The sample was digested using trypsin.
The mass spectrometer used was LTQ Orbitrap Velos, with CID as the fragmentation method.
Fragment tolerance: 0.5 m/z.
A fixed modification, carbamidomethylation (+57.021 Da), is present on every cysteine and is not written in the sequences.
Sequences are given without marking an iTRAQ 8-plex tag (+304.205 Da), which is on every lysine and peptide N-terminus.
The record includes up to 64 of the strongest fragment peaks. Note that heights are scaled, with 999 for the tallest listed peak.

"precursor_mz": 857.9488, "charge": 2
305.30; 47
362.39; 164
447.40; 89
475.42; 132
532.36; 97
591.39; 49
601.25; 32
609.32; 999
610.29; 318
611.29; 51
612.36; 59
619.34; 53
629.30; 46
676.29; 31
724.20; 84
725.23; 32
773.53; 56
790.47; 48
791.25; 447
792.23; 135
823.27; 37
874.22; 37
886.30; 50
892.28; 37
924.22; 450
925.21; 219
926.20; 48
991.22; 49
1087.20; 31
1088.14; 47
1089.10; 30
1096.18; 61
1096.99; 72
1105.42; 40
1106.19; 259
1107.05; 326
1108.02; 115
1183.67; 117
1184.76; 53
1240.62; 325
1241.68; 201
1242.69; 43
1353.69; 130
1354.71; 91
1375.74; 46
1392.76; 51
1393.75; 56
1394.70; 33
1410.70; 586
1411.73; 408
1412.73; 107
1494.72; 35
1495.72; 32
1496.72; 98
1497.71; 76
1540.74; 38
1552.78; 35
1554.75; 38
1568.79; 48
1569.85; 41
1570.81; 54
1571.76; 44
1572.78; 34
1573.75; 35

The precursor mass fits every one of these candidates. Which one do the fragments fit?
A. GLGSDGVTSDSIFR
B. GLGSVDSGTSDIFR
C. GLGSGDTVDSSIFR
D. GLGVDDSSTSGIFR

Answer: C

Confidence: confident, 99%
Fragment annotation: [(609.32, "y5+"), (924.22, "y8+"), (791.25, "b6+"), (1240.62, "y12+"), (610.29, "y5+ isotope"), (925.21, "y8+ isotope"), (1241.68, "y12+ isotope"), (362.39, "b1+"), (792.23, "b6+ isotope"), (475.42, "b2+"), (1353.69, "y13+"), (1183.67, "y11+"), (532.36, "b3+"), (1354.71, "y13+ isotope"), (447.40, "a2+"), (724.20, "y6+"), (1393.75, "b12+"), (773.53, "b6-H2O+"), (619.34, "b4+"), (1184.76, "y11+ isotope"), (305.30, "y2-NH3+"), (1375.74, "b12-H2O+"), (1540.74, "b13+"), (1394.70, "b12+ isotope"), (601.25, "b4-H2O+"), (725.23, "y6+ isotope"), (676.29, "b5+")]